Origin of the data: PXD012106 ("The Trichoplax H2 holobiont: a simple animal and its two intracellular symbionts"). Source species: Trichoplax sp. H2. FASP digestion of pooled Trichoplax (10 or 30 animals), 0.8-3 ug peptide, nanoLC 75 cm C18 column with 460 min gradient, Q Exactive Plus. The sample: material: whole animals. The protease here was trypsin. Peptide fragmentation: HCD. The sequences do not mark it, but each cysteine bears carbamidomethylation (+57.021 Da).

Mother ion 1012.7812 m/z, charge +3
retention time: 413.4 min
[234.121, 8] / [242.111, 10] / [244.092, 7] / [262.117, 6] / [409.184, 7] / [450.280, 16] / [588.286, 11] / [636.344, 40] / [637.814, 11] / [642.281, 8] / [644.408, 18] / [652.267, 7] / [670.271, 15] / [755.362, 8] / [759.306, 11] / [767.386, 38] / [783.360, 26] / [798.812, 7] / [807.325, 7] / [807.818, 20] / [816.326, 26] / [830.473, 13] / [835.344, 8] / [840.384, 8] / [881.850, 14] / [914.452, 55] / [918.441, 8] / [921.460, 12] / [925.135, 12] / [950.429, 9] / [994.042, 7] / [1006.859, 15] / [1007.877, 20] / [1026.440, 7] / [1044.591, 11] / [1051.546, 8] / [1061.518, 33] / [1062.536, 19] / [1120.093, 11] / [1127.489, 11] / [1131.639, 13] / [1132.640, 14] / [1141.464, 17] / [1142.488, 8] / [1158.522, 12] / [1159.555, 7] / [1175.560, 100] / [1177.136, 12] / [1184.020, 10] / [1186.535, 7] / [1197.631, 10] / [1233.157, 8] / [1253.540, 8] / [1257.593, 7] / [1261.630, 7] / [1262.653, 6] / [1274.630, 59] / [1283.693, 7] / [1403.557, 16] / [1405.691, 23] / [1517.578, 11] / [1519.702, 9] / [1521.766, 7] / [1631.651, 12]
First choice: STAGDTHLGGEDFDNNMVNFFMGEFKR (near certain)
Calculated mass: 3035.3178 Da
Mass error: +1.3 ppm
Explained intensity: 69%
Cleavages seen: 15 of 26
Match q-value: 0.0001
Fragment assignments:
234.121,int NF-CO
242.111,b3-H2O
244.092,int AGD
262.117,int NF
409.184,int NFF
450.280,y3
588.286,y9++
636.344,y5
637.814,y10++
642.281,a7
652.267,b7-H2O
670.271,b7
755.362,a8
759.306,b15++
767.386,y6
783.360,b8
807.325,b16-H2O++
807.818,b16-NH3++
816.326,b16++
840.384,b9
881.850,b17++
914.452,y7
1026.440,b11
1061.518,y8
1127.489,y19++
1141.464,b12
1158.522,y9-NH3
1175.560,y9
1184.020,y20++
1257.593,y10-NH3
1274.630,y10
1403.557,b14
1405.691,y11
1519.702,y12
1631.651,b16